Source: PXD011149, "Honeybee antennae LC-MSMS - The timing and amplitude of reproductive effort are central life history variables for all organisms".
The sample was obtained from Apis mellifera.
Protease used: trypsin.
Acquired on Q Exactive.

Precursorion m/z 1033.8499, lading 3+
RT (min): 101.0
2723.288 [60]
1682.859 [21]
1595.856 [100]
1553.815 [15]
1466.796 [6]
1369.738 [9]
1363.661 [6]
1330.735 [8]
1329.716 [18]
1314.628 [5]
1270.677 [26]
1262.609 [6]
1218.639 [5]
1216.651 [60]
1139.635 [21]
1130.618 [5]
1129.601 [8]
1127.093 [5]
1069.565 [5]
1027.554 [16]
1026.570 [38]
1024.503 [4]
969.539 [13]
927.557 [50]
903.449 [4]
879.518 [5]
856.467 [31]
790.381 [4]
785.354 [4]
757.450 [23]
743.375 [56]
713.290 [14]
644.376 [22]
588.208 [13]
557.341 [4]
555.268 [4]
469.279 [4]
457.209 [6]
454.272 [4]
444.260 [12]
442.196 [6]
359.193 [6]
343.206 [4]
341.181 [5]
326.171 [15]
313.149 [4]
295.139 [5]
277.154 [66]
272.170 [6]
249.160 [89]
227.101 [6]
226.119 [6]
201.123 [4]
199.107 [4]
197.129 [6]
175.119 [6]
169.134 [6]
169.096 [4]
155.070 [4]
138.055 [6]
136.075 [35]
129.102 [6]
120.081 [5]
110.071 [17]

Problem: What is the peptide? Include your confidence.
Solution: YIVPSQC(cam)DINQVESHLSSDGILSITAPR (99%)

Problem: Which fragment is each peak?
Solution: 175.119 -> y1+ | 272.170 -> y2+ | 343.206 -> y3+ | 444.260 -> y4+ | 557.341 -> y5+ | 644.376 -> y6+ | 757.450 -> y7+ | 927.557 -> y9+ | 1129.601 -> y11+ | 1216.651 -> y12+ | 1329.716 -> y13+ | 1466.796 -> y14+ | 1553.815 -> y15+ | 1682.859 -> y16+ | 277.154 -> b2+ | 249.160 -> a2+ | 169.096 -> int AP | 169.134 -> int VP-CO | 197.129 -> int VP | 201.123 -> int LS | 295.139 -> int PSQ-H2O | 313.149 -> int PSQ | 588.208 -> int PSQC(cam)D | 110.071 -> Imm-H | 136.075 -> Imm-Y

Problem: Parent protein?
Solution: Protein lethal(2)essential for life (724449, A0A7M7G737), residues 134 to 161.

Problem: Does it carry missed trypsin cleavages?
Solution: Missed sites: 0.

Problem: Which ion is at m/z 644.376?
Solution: m/z 644.376 is y6+: the last 6 residues (SITAPR), charge 1+.

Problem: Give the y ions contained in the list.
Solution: y1, y2, y3, y4, y5, y6, y7, y9, y11, y12, y13, y14, y15 and y16.